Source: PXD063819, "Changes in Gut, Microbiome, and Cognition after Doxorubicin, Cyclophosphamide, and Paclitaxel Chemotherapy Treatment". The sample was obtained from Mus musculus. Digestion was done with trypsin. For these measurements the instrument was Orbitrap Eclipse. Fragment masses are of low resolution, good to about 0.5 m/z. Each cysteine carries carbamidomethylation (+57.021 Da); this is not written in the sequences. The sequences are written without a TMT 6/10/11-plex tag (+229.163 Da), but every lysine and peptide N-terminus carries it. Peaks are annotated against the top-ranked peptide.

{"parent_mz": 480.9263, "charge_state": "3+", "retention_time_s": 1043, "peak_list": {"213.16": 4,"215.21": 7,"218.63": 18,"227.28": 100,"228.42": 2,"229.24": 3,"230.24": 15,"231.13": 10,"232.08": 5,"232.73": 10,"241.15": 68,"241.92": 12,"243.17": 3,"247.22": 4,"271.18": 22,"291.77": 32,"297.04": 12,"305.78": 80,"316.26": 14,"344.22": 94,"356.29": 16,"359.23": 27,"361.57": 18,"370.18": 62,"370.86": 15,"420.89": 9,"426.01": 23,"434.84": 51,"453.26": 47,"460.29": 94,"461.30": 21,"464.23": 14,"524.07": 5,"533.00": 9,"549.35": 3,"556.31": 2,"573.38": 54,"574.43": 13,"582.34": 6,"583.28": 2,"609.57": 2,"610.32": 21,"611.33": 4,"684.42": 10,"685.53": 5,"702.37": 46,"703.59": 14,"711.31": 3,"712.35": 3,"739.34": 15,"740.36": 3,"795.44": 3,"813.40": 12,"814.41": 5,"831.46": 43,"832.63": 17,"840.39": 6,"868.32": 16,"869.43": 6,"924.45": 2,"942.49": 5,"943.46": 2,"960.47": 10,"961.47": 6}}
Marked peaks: 359.23 is y3 +ALR, 460.29 is y4 +T, 573.38 is y5 +I, 702.37 is y6 +E, 831.46 is y7 +E, 960.47 is y8 +E, 549.35 is y9++ +H, 344.22 is b1 +N, 241.15 is b2++ +H, 610.32 is b3 +E, 305.78 is b3++, 739.34 is b4 +E, 370.18 is b4++, 868.32 is b5 +E, 434.84 is b5++, 271.18 is y2-NH3, 556.31 is y5-NH3, 684.42 is y6-H2O, 942.49 is y8-H2O, 464.23 is b2-NH3, 533.00 is b7-H2O++, 316.26 is a1, 453.26 is a2, 582.34 is a3, 461.30 is y4 isotope, 574.43 is y5 isotope, 611.33 is b3 isotope, 685.53 is y6-H2O isotope, 740.36 is b4 isotope, 832.63 is y7 isotope, 869.43 is b5 isotope, 961.47 is y8 isotope
Likeliest peptide: NHEEEITALR, confident, 99%
Mods: only the fixed ones; Calculated monoisotopic mass: 1439.7571 Da; Explained intensity: 70%; Bond coverage: 7 of 9; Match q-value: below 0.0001; From protein: Keratin, type I cytoskeletal 19 (Krt19, P19001); Position in protein: 220-229; Taxon: Mus musculus; Stretches of unproven order: A8-R10